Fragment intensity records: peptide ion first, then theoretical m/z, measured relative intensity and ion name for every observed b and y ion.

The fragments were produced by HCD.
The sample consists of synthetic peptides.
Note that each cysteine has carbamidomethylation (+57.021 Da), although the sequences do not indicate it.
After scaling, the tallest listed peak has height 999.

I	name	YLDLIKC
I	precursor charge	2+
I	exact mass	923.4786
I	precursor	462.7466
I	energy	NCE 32
307.14	999 y2
648.34	509 y5
420.23	230 y3
392.18	180 b3
179.05	160 y1
277.15	150 b2
761.42	140 y6
533.31	110 y4
505.27	10 b4

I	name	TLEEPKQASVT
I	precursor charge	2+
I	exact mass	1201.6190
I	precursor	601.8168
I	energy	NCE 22
984.50	999 b9
730.41	924 y7
988.49	859 y9
215.14	774 b2
473.22	591 b4
1083.57	548 b10
120.07	494 y1
492.75	494 b9 2+
542.29	419 b10 2+
344.18	398 b3
859.45	398 y8
219.13	354 y2
494.75	193 y9 2+
897.47	193 b8
449.24	97 b8 2+
551.29	86 y10 2+
826.43	75 b7
306.17	64 y3

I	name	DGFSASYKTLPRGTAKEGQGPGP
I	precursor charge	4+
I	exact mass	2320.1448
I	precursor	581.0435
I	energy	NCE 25
668.02	999 y20 3+
717.04	589 y21 3+
736.03	250 b22 3+
639.01	140 y19 3+
116.07	120 y1
173.06	100 b2
626.33	90 y13 2+
733.39	60 y15 2+
615.33	50 y18 3+
173.09	40 y2
320.12	40 b3
662.34	40 b12 2+
270.14	30 y3
327.17	10 y4
531.96	10 y16 3+
586.32	10 y17 3+
682.87	10 y14 2+
797.44	10 y16 2+

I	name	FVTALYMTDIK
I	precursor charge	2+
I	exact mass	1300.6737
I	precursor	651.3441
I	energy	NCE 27
1055.54	999 y9
770.38	410 y6
247.14	400 b2
883.46	340 y7
954.50	250 y8
607.31	180 y5
348.19	130 b3
260.20	110 y2
476.27	90 y4
147.11	80 y1
419.23	60 b4
1154.61	60 y10
375.22	40 y3
532.31	40 b5
442.23	20 y7 2+
528.28	20 y9 2+

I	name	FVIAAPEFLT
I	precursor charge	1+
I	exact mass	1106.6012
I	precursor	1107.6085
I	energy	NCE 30
606.31	999 y5
431.27	440 b4
360.23	380 b3
247.14	360 b2
502.30	200 b5
677.35	180 y6
380.22	100 y3
875.47	80 b8
509.26	20 y4
748.39	20 y7
120.07	10 y1

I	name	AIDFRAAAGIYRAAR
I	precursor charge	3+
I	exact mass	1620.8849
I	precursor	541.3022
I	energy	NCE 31
510.29	999 y10 2+
653.36	999 b12 2+
175.12	713 y1
185.13	428 b2
300.16	285 b3
317.19	285 y3
474.77	285 y9 2+
724.39	285 b14 2+
873.46	285 b9
719.39	143 y13 2+

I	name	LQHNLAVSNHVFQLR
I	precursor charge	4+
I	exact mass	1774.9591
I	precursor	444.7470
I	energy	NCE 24
550.30	999 y9 2+
500.77	519 y8 2+
585.82	500 y10 2+
563.33	380 y4
493.25	170 b4
662.40	160 y5
400.23	130 y6 2+
606.34	120 b5
303.67	110 b5 2+
677.37	100 b6
457.25	90 y7 2+
512.28	90 y13 3+
339.19	70 b6 2+
554.97	70 y14 3+
416.26	50 y3
557.79	50 b10 2+
247.13	40 b4 2+
372.20	40 b10 3+
379.21	40 b3
642.36	40 y11 2+
699.39	40 y12 2+
799.46	40 y6
175.12	30 y1
367.21	30 y9 3+
288.20	20 y2
1000.53	20 y8
242.15	10 b2
405.22	10 b11 3+
913.50	10 y7

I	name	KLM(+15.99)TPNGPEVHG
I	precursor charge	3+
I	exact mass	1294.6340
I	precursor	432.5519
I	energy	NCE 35
213.10	999 y2
269.63	549 y5 2+
490.27	370 b4
441.21	280 y4
312.17	250 y3
538.26	250 y5
389.22	200 b3
595.28	150 y6
242.19	90 b2
298.15	70 y6 2+
195.11	40 b3 2+
379.70	40 b7 2+
709.33	40 y7
403.69	30 y8 2+
701.37	30 b6
294.16	20 b5 2+
587.32	20 b5
245.64	10 b4 2+
758.39	10 b7